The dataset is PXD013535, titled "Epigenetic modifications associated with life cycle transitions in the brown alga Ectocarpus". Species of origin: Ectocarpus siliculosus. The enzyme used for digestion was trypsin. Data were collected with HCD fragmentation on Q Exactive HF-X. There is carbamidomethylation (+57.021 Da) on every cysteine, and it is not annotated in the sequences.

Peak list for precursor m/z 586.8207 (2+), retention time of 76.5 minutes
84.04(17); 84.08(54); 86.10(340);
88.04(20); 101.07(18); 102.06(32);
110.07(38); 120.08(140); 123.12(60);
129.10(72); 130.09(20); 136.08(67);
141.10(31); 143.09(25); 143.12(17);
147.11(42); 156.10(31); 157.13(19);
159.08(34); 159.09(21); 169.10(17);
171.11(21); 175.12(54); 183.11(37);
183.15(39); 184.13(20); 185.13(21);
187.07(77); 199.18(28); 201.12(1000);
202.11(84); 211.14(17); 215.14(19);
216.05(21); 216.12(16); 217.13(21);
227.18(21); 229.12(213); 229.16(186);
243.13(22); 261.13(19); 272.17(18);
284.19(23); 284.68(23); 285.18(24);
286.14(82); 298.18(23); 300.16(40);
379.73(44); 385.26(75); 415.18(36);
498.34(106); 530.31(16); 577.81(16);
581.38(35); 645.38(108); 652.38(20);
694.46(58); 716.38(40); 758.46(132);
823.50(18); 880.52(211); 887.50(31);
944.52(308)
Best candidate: DIGELM(+15.99)LRPL (99%)
Mods: oxidation on M6
Elemental formula: C51H89N13O16S
Precursor mass error: -0.2 ppm
Share of listed intensity explained: 72%
Bonds covered: 7 of 9
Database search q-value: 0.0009
From protein: N/a (Esi_0071_0117, D7G662)
Protein's organism: Ectocarpus siliculosus
Observed mass: 1171.627 Da
Order taken from the database: D1-I2, P9-L10
Assigned peaks:
201.12,a2
86.10,immonium L/I
944.52,y8
229.12,b2
880.52,y8-CH4SO
229.16,y2
758.46,y6
645.38,y5
498.34,y4
286.14,b3
187.07,internal GE
385.26,y3
694.46,y6-CH4SO
379.73,y6²⁺
300.16,internal IGE
415.18,b4
581.38,y5-CH4SO
159.08,internal GE-CO
102.06,immonium E
887.50,y7
171.11,internal IG
88.04,a1
261.13,internal LM(+15.99)
823.50,y7-CH4SO
143.12,internal IG-CO
84.04,immonium E-H2O
211.14,y2-H2O